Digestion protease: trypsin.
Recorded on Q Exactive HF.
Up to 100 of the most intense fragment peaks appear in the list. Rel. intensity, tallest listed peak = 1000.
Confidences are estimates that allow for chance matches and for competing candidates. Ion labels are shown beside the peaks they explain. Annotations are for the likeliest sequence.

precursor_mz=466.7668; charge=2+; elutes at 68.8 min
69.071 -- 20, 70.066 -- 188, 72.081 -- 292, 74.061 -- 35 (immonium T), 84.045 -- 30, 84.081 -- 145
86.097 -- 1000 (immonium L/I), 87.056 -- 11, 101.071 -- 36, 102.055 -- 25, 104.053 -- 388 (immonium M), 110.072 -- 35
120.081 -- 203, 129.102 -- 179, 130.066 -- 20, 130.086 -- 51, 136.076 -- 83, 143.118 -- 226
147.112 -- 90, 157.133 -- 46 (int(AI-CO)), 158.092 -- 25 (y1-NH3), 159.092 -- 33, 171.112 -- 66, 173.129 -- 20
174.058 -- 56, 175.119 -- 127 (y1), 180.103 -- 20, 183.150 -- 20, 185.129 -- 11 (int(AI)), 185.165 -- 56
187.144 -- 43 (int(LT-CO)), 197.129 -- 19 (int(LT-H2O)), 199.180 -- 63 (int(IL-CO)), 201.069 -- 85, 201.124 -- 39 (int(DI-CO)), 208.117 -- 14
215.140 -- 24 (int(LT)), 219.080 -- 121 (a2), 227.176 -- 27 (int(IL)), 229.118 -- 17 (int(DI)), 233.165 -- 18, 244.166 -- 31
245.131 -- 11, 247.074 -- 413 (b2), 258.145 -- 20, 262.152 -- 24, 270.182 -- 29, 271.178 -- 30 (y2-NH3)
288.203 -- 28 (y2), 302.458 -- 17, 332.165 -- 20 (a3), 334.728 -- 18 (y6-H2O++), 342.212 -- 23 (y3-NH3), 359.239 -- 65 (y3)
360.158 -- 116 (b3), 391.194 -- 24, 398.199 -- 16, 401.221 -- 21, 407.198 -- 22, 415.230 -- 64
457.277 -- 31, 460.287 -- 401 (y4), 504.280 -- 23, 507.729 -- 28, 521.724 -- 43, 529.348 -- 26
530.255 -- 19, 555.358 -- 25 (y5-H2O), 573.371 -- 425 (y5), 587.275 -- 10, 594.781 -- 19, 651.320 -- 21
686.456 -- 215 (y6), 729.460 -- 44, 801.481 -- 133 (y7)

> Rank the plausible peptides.
  MDILTAIR (high)